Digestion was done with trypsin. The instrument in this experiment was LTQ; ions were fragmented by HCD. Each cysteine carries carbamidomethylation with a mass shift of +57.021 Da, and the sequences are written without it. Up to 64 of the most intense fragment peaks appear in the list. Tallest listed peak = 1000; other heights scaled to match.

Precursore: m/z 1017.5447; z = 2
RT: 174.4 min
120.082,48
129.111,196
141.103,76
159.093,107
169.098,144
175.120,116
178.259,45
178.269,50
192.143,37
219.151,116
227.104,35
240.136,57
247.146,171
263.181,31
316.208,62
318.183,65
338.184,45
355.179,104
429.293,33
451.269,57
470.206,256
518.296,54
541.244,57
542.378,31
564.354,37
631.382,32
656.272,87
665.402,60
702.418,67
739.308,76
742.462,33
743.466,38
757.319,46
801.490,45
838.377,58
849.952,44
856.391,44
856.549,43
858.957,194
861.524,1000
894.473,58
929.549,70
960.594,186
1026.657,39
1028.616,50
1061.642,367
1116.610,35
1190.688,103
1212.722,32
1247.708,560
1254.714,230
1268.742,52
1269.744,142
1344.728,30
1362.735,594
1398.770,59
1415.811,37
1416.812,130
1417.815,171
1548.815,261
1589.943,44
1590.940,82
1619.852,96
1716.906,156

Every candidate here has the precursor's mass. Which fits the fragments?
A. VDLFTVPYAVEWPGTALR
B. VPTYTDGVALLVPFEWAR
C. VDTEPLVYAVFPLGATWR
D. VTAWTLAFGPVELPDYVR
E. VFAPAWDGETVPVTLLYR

Option: E; peptide: VFAPAWDGETVPVTLLYR. Ion types: b and y; matched: 1 for A, 1 for B, 1 for C, 1 for D and 18 for E.

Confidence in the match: near certain
Ion assignments: 120.082 (immonium F), 141.103 (internal-AP-CO), 159.093 (immonium W), 169.098 (internal-AP), 175.120 (y1), 219.151 (a2), 240.136 (internal-APA), 247.146 (b2), 318.183 (b3), 338.184 (y2), 355.179 (internal-PAW), 451.269 (y3), 470.206 (internal-PAWD), 564.354 (y4), 656.272 (internal-PAWDGE), 665.402 (y5), 849.952 (y15-H2O++), 858.957 (y15++), 861.524 (y7), 894.473 (y16++), 960.594 (y8), 1061.642 (y9), 1190.688 (y10), 1247.708 (y11), 1344.728 (y12-H2O), 1362.735 (y12), 1548.815 (y13), 1619.852 (y14), 1716.906 (y15)